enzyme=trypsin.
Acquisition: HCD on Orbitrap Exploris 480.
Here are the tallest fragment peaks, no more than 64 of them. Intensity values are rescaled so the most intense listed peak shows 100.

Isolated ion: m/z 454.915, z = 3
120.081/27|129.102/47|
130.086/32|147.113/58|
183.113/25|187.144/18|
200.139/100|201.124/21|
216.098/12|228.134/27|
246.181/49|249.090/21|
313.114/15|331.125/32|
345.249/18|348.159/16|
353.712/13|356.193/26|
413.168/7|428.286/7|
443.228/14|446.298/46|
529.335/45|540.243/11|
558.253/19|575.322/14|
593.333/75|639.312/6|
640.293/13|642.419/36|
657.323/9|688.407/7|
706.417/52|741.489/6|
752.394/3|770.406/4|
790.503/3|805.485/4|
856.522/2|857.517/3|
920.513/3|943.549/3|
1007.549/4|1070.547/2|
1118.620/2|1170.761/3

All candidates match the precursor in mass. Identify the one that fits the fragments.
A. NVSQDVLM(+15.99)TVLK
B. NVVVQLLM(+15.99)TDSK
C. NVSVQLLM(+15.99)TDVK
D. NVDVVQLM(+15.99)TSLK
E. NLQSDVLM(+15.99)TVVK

(E)

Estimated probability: 0.99
Fragment assignments:
- y1, 147.113
- y2, 246.181
- y3, 345.249
- y4, 446.298
- y5, 593.333
- y6, 706.417
- y6(2+), 353.712
- y7, 805.485
- y8, 920.513
- y9, 1007.549
- b2, 228.134
- b3, 356.193
- b4, 443.228
- b5, 558.253
- b6, 657.323
- b7, 770.406
- y1-H2O, 129.102
- y1-NH3, 130.086
- y4-H2O, 428.286
- y5-CH4SO, 529.335
- y5-H2O, 575.322
- y6-CH4SO, 642.419
- y6-H2O, 688.407
- y7-CH4SO, 741.489
- y9-CH4SO, 943.549
- b5-H2O, 540.243
- b6-H2O, 639.312
- b6-NH3, 640.293
- b7-H2O, 752.394
- a2, 200.139
- internal TV-H2O, 183.113
- internal TV, 201.124
- internal QS, 216.098
- internal M(+15.99)T, 249.090
- internal QSD-H2O, 313.114
- internal QSD, 331.125
- internal M(+15.99)TV, 348.159